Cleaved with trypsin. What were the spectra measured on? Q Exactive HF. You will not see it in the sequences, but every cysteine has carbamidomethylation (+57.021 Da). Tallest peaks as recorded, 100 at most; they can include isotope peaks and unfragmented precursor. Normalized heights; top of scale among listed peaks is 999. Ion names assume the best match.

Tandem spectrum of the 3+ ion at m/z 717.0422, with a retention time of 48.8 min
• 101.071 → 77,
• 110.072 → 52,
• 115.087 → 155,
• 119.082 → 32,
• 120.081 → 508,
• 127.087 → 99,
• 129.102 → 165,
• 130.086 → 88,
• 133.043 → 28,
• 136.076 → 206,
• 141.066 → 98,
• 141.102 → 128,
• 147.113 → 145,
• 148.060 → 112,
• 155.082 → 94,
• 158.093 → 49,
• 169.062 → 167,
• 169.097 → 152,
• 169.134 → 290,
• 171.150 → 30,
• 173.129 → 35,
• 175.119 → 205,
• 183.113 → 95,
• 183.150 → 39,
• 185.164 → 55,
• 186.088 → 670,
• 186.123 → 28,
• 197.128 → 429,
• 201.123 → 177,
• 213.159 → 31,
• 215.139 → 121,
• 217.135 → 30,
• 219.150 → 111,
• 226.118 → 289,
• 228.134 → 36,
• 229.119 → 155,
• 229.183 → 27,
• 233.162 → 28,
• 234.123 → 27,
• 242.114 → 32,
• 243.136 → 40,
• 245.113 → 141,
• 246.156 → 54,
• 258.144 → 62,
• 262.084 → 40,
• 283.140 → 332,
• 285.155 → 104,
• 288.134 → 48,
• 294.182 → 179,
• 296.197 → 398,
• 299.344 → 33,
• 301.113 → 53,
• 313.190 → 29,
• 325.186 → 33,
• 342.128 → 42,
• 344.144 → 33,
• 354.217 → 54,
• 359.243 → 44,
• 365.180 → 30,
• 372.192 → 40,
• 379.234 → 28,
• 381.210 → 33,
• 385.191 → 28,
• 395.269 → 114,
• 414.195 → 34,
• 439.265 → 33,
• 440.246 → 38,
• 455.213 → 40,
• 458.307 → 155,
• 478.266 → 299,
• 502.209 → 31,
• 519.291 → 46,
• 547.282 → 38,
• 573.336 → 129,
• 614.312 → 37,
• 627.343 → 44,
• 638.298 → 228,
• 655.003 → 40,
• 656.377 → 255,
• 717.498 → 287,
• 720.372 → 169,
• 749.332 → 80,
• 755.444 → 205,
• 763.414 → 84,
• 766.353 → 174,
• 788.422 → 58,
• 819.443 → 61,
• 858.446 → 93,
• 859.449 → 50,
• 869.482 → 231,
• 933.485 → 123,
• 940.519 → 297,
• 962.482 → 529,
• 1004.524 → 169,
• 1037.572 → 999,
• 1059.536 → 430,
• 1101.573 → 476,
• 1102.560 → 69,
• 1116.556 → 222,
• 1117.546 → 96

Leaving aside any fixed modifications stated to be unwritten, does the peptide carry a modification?
Nope.

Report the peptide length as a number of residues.
Length: 20 residues.

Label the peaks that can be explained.
147.113 (y1 +K), 294.182 (y2 +F), 381.210 (y3 +S), 478.266 (y4 +P), 638.298 (y5 +C), 766.353 (y6 +Q), 962.482 (y8 +PV), 1059.536 (y9 +P), 1116.556 (y10 +G), 229.119 (b2 +LD), 414.195 (b4 +GQ), 129.102 (y1-H2O), 130.086 (y1-NH3), 749.332 (y6-NH3), 201.123 (a2), 258.144 (a3), 283.140 (int(GQP)), 296.197 (int(PVV)), 301.113 (int(DGQ)), 325.186 (int(QPV)), 395.269 (int(PVVV)), 101.071 (immonium Q), 120.081 (immonium F), 133.043 (immonium C(cam))

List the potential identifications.
LDGQPVVVPQGPPVQCPSFK (confidence 99%)

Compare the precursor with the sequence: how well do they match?
Since the calculated m/z is 717.0419, the error works out to +0.5 ppm.

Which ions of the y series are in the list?
y1, y2, y3, y4, y5, y6, y8, y9 and y10.

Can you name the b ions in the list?
b2 and b4.